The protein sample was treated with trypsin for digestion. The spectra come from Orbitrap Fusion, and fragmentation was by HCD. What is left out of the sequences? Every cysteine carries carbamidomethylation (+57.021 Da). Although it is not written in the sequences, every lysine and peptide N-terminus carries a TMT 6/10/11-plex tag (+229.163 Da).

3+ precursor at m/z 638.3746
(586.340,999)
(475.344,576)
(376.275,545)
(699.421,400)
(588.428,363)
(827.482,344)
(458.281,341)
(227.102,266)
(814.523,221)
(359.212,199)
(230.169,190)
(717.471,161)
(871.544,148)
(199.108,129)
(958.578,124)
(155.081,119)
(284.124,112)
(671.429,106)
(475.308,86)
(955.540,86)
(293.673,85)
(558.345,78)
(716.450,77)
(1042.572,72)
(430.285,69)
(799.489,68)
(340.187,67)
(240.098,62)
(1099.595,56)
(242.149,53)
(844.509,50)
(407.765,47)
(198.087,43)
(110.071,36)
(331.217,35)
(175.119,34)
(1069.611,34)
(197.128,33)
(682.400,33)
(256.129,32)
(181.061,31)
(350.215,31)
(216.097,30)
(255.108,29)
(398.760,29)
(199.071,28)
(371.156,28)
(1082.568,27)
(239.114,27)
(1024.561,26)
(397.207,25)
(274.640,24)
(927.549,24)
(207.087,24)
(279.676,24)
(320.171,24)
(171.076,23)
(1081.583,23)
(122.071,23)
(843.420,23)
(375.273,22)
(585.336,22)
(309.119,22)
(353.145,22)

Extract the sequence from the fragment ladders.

The 3+ precursor ion, m/z 638.3746, has neutral mass 1912.102 Da.

Reading from the C-terminal end, the y series starts at water plus a proton (19.018):
y1 376.275: +357.257 = K(+229.16)
y2 475.344: +99.069 = V
y3 588.428: +113.084 = L/I
y4 717.471: +129.043 = E
y5 814.523: +97.052 = P
y6 871.544: +57.021 = G
y7 958.578: +87.034 = S
MH+ minus the last y ion: 954.53 = unidentified residues

Starting from a proton (1.007), the b series reads from the N-terminus:
b1 359.212: +358.205 = E with the terminal +229.16
b2 458.281: +99.069 = V
b3 586.340: +128.059 = Q
b4 699.421: +113.081 = L/I
b5 827.482: +128.061 = Q
b6 955.540: +128.058 = Q
b7 1042.572: +87.032 = S
b8 1099.595: +57.023 = G

The peptide comes out as EVQLQQSGPELVK, calculated mass 1912.104 Da. The mass differences alone cannot distinguish L from I.

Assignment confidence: 0.99
Peak assignments:
* 155.08 = GP internal
* 198.09 = QS-H2O internal
* 199.11 = PE-CO internal
* 216.10 = QS internal
* 227.10 = PE internal
* 230.17 = tag ion
* 242.15 = QL internal
* 284.12 = GPE internal
* 331.22 = a1
* 340.19 = PEL internal
* 359.21 = b1
* 371.16 = SGPE internal
* 376.28 = y1
* 397.21 = GPEL internal
* 398.76 = y5-H2O^2+
* 407.77 = y5^2+
* 430.29 = a2
* 458.28 = b2
* 475.34 = y2
* 558.35 = a3
* 586.34 = b3
* 588.43 = y3
* 671.43 = a4
* 682.40 = b4-NH3
* 699.42 = b4
* 717.47 = y4
* 799.49 = a5
* 814.52 = y5
* 827.48 = b5
* 871.54 = y6
* 927.55 = a6
* 955.54 = b6
* 958.58 = y7
* 1024.56 = b7-H2O
* 1042.57 = b7
* 1069.61 = y8-NH3
* 1081.58 = b8-H2O
* 1082.57 = b8-NH3
* 1099.60 = b8